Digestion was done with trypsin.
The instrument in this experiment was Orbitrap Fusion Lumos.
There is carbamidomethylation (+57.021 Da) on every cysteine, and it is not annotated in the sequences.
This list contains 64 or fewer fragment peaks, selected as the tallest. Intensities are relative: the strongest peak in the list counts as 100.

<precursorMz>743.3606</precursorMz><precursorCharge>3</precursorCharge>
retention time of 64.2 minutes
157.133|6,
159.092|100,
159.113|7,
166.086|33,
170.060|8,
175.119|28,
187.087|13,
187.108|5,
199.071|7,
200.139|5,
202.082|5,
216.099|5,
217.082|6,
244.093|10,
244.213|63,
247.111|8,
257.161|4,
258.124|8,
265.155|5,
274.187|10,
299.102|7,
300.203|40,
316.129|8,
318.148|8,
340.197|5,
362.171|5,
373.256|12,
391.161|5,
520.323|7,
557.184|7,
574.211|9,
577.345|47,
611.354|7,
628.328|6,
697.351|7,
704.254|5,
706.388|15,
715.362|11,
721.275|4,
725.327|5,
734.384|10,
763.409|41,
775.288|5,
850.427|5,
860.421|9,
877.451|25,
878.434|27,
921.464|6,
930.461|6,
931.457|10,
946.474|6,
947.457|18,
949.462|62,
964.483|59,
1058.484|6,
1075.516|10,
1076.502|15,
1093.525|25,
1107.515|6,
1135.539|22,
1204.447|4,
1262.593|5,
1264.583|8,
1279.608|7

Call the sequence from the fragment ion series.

The 3+ precursor ion, m/z 743.3606, has neutral mass 2227.060 Da.

From a start of water plus a proton (19.018), the y ions read from the C-terminal end:
y1 175.119: +156.101 = R
y2 274.187: +99.068 = V
y3 373.256: +99.069 = V
y4 520.323: +147.067 = F
y5 577.345: +57.022 = G
y6 706.388: +129.043 = E
y7 763.409: +57.021 = G
y8 877.451: +114.042 = N
y9 964.483: +87.032 = S
y10 1093.525: +129.042 = E
y11 1279.608: +186.083 = W
MH+ - last y ion: 948.46 = unidentified residues

b ladder from the N-terminus, baseline proton = 1.007:
b2 200.139: +199.132 = perhaps A + K (order unknown)
b3 257.161: +57.022 = G
b 628.328: +371.167 = unidentified residues
b 715.362: +87.034 = S
b 949.462: +234.100 = perhaps A + Y, or F + S, or H + P (order unknown)
b 1135.539: +186.077 = W
b 1264.583: +129.044 = E

So far the sequence reads [199.132 Da]G[371.167 Da]S[234.100 Da]WESNGEGFVVR, with masses in place of the unread parts.

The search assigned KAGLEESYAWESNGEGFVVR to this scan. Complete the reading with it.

The gap of 199.132 is KA, calculated 199.132.
The gap of 371.167 is LEE, calculated 371.169.
The gap of 234.100 is YA, calculated 234.100.
The whole peptide comes to 2227.055 Da, against 2227.060 measured.

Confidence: 0.99
Peak labels: 159.09 is imm W, 175.12 is y1, 199.07 is internal ES-H2O, 200.14 is b2, 202.08 is internal SN, 217.08 is internal ES, 244.09 is internal GEG, 257.16 is b3, 258.12 is internal AW, 274.19 is y2, 316.13 is internal WE, 373.26 is y3, 391.16 is internal GEGF, 520.32 is y4, 577.35 is y5, 628.33 is b6, 697.35 is b7-H2O, 706.39 is y6, 715.36 is b7, 763.41 is y7, 860.42 is b8-H2O, 877.45 is y8, 921.46 is a9, 931.46 is b9-H2O, 946.47 is y9-H2O, 947.46 is y9-NH3, 949.46 is b9, 964.48 is y9, 1075.52 is y10-H2O, 1076.50 is y10-NH3, 1093.53 is y10, 1135.54 is b10, 1264.58 is b11, 1279.61 is y11